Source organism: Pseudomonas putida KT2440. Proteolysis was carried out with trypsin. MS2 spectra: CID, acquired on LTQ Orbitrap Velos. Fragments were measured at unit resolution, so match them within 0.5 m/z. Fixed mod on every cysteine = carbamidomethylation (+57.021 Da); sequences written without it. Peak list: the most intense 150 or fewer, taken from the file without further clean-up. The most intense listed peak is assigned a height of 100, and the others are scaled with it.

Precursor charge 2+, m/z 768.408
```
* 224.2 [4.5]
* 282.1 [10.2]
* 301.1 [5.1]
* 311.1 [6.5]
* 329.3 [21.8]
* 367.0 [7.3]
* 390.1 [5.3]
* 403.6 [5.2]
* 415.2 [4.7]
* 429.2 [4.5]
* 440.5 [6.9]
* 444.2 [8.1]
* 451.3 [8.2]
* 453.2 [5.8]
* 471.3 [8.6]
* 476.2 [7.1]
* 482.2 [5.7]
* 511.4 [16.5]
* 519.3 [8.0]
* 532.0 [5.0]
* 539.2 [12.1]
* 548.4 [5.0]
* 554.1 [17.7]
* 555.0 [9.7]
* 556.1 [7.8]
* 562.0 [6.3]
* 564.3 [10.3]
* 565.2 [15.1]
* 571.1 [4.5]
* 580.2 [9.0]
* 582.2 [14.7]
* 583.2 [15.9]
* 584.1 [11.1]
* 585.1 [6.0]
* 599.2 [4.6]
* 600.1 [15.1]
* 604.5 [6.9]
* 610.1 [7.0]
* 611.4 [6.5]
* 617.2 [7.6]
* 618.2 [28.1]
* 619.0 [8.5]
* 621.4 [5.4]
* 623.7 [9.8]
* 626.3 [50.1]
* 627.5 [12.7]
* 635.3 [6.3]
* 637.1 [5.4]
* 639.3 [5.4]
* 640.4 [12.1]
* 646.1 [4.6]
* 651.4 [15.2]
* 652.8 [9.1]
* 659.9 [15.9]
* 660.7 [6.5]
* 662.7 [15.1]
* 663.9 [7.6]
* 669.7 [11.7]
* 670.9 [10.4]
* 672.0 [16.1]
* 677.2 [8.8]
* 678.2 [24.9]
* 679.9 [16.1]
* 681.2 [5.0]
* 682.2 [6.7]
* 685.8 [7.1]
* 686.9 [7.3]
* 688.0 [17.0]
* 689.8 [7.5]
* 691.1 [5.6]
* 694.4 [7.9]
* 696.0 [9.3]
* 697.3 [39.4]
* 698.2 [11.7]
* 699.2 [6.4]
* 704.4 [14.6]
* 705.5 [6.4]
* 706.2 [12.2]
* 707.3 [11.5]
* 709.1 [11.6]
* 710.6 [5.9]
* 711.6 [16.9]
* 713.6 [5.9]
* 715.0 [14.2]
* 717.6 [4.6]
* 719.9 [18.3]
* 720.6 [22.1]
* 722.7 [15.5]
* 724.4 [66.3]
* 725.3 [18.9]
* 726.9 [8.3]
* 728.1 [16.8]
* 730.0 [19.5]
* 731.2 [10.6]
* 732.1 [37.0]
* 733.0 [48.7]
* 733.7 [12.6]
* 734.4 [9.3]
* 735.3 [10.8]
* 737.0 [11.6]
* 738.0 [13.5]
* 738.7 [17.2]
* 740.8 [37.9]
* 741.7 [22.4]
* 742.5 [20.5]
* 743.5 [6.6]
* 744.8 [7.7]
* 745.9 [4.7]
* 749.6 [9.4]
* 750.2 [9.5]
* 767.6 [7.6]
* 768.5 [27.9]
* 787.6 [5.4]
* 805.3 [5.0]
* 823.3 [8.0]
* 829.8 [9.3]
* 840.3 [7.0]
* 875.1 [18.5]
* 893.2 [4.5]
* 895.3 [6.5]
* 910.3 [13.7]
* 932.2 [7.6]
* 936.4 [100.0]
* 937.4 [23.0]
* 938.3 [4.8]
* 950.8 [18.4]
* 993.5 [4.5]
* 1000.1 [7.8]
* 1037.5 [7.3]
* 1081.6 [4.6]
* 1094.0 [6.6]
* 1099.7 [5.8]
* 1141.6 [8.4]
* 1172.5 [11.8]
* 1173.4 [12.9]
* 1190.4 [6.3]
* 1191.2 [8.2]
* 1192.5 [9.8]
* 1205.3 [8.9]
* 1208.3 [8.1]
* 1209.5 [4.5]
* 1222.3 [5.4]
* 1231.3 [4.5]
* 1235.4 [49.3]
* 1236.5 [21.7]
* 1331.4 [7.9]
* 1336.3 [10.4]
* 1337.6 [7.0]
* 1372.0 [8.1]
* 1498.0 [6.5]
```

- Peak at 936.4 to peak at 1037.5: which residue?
  The peaks are 101.1 apart, matching threonine (T) with residue mass 101.0.

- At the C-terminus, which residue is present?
  Arginine, R.

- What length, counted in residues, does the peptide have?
  Length: 16 residues.

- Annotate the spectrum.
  {"329.3": "y3 +PGR", "626.3": "y6 +PTV", "936.4": "y10", "1037.5": "y11 +T", "519.3": "y11^2", "1235.4": "y13 +PT", "704.4": "y15^2 +AT", "301.1": "b3 +QAT", "600.1": "b6 +PTT", "910.3": "b10", "311.1": "y3-H2O", "482.2": "b5-NH3", "582.2": "b6-H2O", "583.2": "b6-NH3", "471.3": "a5", "697.3": "y7 or b7", "750.2": "b8-H2O or y8-H2O", "627.5": "y6 13C", "937.4": "y10 13C", "1236.5": "y13 13C"}

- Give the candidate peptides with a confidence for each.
  1) QATPTTPAAAPTVPGR: 99%

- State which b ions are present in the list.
  b3, b6 and b10.

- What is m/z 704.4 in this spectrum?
  Assignment for m/z 704.4: y15^2, i.e. the last 15 residues (ATPTTPAAAPTVPGR), charge 2+.